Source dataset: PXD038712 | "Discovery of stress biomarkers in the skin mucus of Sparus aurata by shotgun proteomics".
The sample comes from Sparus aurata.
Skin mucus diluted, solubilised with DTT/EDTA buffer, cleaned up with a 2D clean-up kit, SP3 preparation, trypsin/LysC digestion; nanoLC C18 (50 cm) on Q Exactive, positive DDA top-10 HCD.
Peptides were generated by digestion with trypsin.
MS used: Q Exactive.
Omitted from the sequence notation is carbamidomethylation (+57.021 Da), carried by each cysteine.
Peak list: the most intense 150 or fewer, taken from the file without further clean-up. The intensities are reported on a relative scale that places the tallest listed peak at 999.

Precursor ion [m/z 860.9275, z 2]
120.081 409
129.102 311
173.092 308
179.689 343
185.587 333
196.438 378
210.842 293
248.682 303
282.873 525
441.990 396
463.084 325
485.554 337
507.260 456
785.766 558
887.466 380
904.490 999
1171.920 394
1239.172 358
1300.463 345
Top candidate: ATADSELEGQVISCLK
Probability correct: 0.60
Competing matches: nothing close
Neutral mass: 1719.840 Da
Peak assignments: y1-H2O 129.102, b2 173.092, y4 507.260, y8-NH3 887.466, y8 904.490